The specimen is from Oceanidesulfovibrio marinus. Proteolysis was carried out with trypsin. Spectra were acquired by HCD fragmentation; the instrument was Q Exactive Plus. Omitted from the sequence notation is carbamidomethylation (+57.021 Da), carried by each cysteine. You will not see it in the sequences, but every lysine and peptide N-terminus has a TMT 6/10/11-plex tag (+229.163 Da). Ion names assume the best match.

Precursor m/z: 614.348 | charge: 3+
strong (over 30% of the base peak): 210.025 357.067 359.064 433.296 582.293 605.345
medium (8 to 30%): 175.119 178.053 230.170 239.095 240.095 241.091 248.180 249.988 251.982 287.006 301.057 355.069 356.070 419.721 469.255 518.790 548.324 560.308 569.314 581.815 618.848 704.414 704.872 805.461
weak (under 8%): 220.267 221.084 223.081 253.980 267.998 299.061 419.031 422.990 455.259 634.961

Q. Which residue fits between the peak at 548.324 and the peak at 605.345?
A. Subtraction gives 57.021, which matches the residue mass of glycine (G) (57.021).

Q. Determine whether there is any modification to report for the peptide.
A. Yes. On the peptide: deamidation on N11.

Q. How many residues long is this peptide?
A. 13 amino acid residues.

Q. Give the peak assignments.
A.
y2 +GK 433.30
y3 +N[+0.9840] 548.32
y4 +G 605.35
y5 +V 704.41
y6 +T 805.46
b5^2 419.72
b6^2 +V 469.26
b7^2 +V 518.79
b8^2 +T 569.31
b9^2 +V 618.85
b11^2 +GN[+0.9840] 704.87
b8-18^2 560.31
cleaved tag 230.17

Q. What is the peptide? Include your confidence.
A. REGHEVVTVGN[+0.9840]GK
Probability correct: 99%

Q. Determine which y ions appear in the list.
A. y2, y3, y4, y5 and y6.